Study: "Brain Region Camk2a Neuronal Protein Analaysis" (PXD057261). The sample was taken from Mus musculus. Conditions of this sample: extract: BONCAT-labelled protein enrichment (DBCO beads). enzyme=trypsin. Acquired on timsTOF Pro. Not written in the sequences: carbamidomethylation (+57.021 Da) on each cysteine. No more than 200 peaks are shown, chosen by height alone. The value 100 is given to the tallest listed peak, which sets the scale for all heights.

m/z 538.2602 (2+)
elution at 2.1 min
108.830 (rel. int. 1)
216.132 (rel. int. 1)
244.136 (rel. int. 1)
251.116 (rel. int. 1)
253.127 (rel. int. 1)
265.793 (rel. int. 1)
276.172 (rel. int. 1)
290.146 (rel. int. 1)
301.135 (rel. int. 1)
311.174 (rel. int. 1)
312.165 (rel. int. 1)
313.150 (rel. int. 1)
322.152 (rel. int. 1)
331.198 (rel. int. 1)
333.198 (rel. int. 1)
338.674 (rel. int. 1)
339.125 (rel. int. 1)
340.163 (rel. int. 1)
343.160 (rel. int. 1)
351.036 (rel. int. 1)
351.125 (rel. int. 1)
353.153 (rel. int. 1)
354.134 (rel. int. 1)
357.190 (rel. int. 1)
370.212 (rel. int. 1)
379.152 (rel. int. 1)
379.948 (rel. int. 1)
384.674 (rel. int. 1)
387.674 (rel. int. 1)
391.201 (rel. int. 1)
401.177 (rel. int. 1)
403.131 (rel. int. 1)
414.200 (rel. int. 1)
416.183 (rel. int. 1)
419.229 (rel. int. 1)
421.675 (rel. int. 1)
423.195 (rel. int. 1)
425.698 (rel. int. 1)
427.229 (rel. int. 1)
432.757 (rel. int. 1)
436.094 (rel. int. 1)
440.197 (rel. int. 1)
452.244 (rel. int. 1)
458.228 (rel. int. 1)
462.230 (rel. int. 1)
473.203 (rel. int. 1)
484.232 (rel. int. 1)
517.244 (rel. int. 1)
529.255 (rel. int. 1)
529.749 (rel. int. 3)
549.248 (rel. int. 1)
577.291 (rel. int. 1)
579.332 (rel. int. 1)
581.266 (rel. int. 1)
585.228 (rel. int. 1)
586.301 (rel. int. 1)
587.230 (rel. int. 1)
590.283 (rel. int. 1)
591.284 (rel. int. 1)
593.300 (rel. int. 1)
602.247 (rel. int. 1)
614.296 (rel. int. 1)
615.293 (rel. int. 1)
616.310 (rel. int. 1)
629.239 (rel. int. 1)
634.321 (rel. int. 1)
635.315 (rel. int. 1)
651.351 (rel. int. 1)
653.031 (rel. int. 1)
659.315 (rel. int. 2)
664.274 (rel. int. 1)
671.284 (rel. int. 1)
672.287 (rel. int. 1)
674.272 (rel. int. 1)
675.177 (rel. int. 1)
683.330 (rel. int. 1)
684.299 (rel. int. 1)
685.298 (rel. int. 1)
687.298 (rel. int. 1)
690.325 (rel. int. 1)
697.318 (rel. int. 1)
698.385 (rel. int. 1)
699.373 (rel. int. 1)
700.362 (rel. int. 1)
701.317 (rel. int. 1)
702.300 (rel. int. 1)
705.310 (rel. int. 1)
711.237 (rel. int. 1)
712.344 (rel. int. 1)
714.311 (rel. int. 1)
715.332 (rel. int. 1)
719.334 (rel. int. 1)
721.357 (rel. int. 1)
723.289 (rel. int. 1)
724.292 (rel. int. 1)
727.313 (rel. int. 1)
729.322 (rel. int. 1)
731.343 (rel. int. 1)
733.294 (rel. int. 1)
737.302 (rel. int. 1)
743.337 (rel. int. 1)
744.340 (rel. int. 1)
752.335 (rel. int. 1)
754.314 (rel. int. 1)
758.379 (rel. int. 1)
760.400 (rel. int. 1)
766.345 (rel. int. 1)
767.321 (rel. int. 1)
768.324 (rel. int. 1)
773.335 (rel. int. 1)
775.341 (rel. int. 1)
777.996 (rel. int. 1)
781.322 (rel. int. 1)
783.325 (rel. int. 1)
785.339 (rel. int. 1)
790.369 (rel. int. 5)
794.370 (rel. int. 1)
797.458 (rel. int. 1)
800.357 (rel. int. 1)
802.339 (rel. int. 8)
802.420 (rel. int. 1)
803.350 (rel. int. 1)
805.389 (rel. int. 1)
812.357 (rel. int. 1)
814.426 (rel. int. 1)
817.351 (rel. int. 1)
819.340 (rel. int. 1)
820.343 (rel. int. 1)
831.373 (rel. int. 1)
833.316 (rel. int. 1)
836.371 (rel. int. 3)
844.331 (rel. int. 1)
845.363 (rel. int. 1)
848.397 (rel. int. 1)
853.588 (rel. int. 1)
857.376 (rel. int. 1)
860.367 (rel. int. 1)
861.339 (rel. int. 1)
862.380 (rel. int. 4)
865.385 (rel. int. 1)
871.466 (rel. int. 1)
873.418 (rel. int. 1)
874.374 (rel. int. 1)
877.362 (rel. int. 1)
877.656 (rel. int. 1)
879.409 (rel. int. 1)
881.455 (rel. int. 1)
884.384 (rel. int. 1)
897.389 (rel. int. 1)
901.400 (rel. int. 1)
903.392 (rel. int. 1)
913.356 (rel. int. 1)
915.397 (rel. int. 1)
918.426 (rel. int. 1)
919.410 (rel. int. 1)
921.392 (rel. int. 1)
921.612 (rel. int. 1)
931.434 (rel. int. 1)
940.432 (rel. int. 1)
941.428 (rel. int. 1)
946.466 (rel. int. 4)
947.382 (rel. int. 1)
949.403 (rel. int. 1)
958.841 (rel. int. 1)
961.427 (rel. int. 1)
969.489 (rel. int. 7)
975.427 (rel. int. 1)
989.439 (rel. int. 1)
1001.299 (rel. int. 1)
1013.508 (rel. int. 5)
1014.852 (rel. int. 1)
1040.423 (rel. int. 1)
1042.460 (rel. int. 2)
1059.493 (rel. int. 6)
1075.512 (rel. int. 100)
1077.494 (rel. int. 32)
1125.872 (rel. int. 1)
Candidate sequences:
1) ERAEQESAR - 0.90
PTMs: none
Elemental formula: C41H70N16O18
Bond coverage: 7 of 8
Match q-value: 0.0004
Protein's organism: Mus musculus
Matched peaks: 340.16 b3-NH3+, 357.19 b3+, 462.23 y4+, 529.26 precursor-H2O++, 529.75 precursor-NH3++, 590.28 y5+, 591.28 y5+ isotope, 614.30 b5+, 701.32 y6-H2O+, 702.30 y6-NH3+, 715.33 a6+, 719.33 y6+, 743.34 b6+, 744.34 b6+ isotope, 773.34 y7-NH3+, 790.37 y7+, 812.36 b7-H2O+, 884.38 b8-NH3+, 901.40 b8+, 946.47 y8+, 1075.51 precursor+